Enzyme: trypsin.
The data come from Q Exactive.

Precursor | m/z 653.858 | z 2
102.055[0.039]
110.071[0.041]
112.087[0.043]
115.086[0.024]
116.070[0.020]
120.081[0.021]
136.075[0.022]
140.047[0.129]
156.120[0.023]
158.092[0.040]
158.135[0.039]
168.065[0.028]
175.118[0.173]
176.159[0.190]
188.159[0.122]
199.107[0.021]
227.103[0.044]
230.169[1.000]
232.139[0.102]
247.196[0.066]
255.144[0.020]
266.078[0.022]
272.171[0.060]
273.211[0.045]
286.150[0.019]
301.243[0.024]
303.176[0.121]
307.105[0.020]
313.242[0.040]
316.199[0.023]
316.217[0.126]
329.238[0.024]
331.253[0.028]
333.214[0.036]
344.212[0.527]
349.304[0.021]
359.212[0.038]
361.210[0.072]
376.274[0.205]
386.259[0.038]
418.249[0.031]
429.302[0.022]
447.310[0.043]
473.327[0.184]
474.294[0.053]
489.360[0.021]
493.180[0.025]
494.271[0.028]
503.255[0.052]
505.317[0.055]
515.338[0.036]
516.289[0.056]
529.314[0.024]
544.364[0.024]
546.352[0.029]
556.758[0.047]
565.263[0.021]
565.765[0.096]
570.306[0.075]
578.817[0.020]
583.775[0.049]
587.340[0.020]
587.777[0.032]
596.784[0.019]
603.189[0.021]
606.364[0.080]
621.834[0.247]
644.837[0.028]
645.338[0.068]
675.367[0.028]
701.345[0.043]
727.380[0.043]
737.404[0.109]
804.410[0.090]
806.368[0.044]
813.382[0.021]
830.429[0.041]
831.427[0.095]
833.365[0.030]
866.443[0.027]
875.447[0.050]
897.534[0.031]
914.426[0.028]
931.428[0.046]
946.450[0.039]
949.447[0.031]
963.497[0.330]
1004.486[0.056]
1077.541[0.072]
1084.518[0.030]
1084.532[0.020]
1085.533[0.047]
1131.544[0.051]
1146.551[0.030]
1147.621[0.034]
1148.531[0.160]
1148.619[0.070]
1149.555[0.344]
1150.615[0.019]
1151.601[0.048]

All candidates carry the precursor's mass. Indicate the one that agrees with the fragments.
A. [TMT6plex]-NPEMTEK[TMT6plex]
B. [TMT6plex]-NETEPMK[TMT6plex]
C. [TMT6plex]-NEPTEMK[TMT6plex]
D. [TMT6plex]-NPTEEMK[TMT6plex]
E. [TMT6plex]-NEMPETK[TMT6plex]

Option A.

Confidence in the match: 99%
Interpreted peaks: immonium E 102.055, whole tag 230.169, a1 316.217, b1 344.212, y1 376.274, y2 505.317, b3 570.306, y3 606.364, p-NH3++ 645.338, b4 701.345, y4 737.404, y5 866.443, b6 931.428, y6 963.497